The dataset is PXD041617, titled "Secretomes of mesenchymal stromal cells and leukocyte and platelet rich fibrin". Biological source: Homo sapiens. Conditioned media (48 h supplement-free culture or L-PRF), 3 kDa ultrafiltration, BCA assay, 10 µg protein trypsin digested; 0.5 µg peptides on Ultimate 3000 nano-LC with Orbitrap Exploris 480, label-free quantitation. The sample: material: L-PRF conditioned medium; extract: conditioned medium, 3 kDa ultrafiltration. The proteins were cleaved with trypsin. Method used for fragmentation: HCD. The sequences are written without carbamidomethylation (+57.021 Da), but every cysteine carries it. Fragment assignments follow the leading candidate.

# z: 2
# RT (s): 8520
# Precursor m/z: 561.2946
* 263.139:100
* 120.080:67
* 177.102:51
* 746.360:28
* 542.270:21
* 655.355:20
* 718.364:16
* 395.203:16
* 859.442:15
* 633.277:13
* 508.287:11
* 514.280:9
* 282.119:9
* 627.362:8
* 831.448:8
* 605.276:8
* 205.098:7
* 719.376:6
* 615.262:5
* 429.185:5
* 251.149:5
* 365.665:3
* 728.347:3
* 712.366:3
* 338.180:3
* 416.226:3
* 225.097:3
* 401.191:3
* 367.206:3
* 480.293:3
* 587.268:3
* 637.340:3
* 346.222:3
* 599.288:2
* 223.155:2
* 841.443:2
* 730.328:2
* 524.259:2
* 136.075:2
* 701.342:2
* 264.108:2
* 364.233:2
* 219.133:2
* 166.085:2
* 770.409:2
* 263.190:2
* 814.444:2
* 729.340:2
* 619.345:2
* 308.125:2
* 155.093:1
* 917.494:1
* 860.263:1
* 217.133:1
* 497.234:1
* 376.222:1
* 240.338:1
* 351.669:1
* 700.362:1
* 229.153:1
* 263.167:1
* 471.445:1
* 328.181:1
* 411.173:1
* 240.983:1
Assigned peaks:
| m/z | ion |
|---|---|
| 166.085 | y1 |
| 263.139 | y2 |
| 376.222 | y3 |
| 770.409 | y7 |
| 917.494 | y8 |
| 205.098 | b2 |
| 633.277 | b6 |
| 746.360 | b7 |
| 859.442 | b8 |
| 615.262 | b6-H2O |
| 728.347 | b7-H2O |
| 177.102 | a2 |
| 718.364 | a7 |
| 831.448 | a8 |
| 223.155 | internal-HL-CO |
| 225.097 | internal-SH |
| 251.149 | internal-HL |
| 264.108 | internal-GSH-H2O |
| 282.119 | internal-GSH |
| 338.180 | internal-SHL |
| 364.233 | internal-HLL |
| 395.203 | internal-GSHL |
| 429.185 | internal-FGSH |
| 120.080 | imm. F |
Ranked matches:
- GFFGSHLLPF | secure
Molecular formula: C57H76N12O12
Backbone bonds with an ion: 6 of 9
From protein: Platelet glycoprotein Ib alpha chain (GP1BA, P07359)
Protein positions: 206-215
Taxon: Homo sapiens
Residues whose order the peaks leave open: G1-F2, G4-H6